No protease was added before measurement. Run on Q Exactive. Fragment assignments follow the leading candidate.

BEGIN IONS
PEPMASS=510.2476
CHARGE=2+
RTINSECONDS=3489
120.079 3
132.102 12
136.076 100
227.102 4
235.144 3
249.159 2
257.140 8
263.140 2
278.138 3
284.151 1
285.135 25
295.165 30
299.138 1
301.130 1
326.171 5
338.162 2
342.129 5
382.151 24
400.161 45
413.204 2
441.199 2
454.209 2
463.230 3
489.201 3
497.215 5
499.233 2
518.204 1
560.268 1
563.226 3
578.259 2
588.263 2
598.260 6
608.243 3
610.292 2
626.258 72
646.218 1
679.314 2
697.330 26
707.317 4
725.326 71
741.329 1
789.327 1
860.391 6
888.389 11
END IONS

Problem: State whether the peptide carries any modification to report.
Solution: The answer is no.

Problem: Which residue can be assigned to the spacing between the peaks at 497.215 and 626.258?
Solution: The residue matching the gap of 129.043 is glutamate (E), residue mass 129.043.

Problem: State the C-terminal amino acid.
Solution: L/I, that is, leucine or isoleucine.

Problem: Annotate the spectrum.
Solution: Imm-F = 120.08, y1 = 132.10, Imm-Y = 136.08, internal-PE = 227.10, internal-VY-CO = 235.14, a2 = 257.14, internal-VY = 263.14, b2 = 285.14, y2 = 295.17, internal-PEV = 326.17, internal-DPE = 342.13, b3-H2O = 382.15, b3 = 400.16, internal-DPEV = 441.20, internal-FDPE = 489.20, b4 = 497.22, a5 = 598.26, b5-H2O = 608.24, b5 = 626.26, a6 = 697.33, b6-H2O = 707.32, b6 = 725.33, a7 = 860.39, b7 = 888.39

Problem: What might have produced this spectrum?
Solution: HFDPEVYL
Estimated probability: 99%

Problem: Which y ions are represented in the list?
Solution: y1 and y2.

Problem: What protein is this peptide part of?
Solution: Vacuolar protein sorting-associated protein 51 homolog (VPS51, Q9UID3), residues 67 to 74.

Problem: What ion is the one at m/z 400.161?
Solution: The ion b3 accounts for m/z 400.161: the first 3 residues (HFD), charge 1+.

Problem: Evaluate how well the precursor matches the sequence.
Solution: Error +4.6 ppm vs. calculated m/z 510.2453.